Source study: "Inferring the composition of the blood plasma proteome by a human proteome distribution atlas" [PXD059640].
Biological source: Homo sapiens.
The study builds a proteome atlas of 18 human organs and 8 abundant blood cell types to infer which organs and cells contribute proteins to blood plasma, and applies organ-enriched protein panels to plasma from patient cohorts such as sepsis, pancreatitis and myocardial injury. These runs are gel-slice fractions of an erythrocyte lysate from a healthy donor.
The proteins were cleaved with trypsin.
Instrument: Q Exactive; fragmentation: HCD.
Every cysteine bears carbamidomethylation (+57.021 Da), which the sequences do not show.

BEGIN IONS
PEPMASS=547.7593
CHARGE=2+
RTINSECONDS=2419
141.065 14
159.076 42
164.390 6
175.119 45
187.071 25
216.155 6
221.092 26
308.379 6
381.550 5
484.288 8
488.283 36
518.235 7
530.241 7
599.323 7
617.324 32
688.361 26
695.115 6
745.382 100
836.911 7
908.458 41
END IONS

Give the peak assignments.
{"y1+ +R": 175.12, "y4+ +ALE": 488.28, "y5+ +E": 617.32, "y6+ +A": 688.36, "y7+ +G": 745.38, "b2+ +GE": 187.07, "a2+": 159.08, "internal YG": 221.09}

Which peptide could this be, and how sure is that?
GEYGAEALER - very high

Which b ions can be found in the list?
b2.

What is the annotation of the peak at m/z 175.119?
m/z 175.119: y1+, the last residue (R), charge 1+.

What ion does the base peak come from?
The signal at m/z 745.382 is annotated y7+: the last 7 residues (GAEALER), charge 1+.